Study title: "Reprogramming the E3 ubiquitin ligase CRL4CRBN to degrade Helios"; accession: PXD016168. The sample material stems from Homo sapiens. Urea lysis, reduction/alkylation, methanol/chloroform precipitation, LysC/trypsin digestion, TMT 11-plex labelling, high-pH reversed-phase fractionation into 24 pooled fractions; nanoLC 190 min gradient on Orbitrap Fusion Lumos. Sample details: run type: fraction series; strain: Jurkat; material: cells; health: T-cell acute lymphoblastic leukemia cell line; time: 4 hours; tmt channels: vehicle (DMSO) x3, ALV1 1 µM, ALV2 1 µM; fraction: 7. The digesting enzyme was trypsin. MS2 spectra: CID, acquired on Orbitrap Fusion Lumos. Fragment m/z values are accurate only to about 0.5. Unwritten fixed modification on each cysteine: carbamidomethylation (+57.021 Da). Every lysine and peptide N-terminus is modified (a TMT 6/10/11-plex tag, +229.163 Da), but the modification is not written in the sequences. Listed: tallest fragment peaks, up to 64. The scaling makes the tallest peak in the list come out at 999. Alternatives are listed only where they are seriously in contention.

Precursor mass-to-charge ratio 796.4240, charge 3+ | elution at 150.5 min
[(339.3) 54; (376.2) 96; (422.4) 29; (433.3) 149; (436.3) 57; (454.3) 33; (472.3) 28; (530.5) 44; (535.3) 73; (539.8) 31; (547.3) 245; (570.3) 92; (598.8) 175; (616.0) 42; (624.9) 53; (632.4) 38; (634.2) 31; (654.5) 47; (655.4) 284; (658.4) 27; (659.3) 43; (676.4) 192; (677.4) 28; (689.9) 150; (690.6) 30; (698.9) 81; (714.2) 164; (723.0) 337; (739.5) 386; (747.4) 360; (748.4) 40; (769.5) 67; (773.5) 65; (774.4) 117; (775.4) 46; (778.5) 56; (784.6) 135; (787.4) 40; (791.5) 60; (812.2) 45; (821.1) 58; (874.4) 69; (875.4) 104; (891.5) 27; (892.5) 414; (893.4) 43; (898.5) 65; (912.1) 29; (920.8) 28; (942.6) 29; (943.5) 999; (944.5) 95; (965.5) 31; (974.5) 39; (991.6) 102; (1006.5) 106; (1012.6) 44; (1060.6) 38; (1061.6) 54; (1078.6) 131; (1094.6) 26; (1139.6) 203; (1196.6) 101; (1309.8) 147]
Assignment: DCEIPVPVGISVTDENGK
P(correct): 99%
Other contenders: none found
PTMs: only the fixed ones
Elemental formula: C97[13C]8H173N23[15N]2O35S
Theoretical neutral mass: 2386.2456 Da
Precursor mass error: +1.9 ppm
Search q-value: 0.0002
Taxon: Homo sapiens
Precursor neutral mass: 2386.250 Da
Stretches of unproven order: D1-E3, P5-V6, P7-V8
Marked peaks:
376.2	y1
433.3	y2
539.8	y8++
547.3	y3
570.3	b8++
598.8	b9++
624.9	y10++
634.2	b3
655.4	b10++
658.4	y4-H2O
659.3	y4-NH3
676.4	y4
677.4	y4 13C
689.9	b11-H2O++
698.9	b11++
723.0	y12++
739.5	b12-H2O++
747.4	b4
773.5	y5-H2O
774.4	y5-NH3
775.4	y5-NH3 13C
791.5	y5
821.1	y14++
874.4	y6-H2O
875.4	y6-NH3
892.5	y6
893.4	y6 13C
912.1	b15-H2O++
943.5	b6
944.5	b6 13C
974.5	y7-NH3
991.6	y7
1006.5	b17++
1012.6	a7
1060.6	y8-H2O
1061.6	y8-NH3
1078.6	y8
1139.6	b8
1196.6	b9
1309.8	b10